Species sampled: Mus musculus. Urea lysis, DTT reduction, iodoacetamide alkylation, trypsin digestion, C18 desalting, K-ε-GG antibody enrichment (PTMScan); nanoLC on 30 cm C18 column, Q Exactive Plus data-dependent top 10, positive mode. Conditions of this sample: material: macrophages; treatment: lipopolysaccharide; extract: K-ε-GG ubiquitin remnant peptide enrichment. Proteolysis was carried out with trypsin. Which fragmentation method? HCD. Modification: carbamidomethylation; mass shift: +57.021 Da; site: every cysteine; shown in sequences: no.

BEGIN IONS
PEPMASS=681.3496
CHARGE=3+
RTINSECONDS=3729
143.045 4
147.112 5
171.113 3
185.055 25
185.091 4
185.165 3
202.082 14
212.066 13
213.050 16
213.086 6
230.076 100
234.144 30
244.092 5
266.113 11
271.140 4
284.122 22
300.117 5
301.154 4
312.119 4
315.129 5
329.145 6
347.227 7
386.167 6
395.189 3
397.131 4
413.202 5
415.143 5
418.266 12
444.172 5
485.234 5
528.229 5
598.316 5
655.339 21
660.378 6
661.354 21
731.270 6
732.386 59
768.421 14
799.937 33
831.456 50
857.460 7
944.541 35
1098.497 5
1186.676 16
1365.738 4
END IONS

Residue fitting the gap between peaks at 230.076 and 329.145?
gap=99.069; residue=valine (V); residue mass=99.068

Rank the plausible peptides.
1) DNVDPDSLK[GG]IVANEAISK - 99%

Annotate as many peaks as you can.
{"230.076": "b2", "732.386": "y7", "831.456": "y8", "944.541": "y9", "799.937": "y14(2+)", "234.144": "y2", "655.339": "internal PDSLK[GG]", "661.354": "y6", "213.050": "b2-NH3", "1186.676": "y10", "202.082": "a2", "768.421": "internal PDSLK[GG]I", "212.066": "b2-H2O", "418.266": "y4", "857.460": "y15(2+)", "347.227": "y3", "329.145": "b3", "213.086": "internal DP", "386.167": "internal ANEA", "1098.497": "b9", "315.129": "internal ANE", "415.143": "internal DPDS", "244.092": "internal NE", "300.117": "internal PDS", "444.172": "b4", "147.112": "y1", "413.202": "internal PDSL", "301.154": "a3", "312.119": "b3-NH3", "185.091": "internal DP-CO", "171.113": "internal VA"}

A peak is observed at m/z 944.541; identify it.
The ion observed at m/z 944.541 is y9. It represents the last 9 residues (IVANEAISK), charge 1+.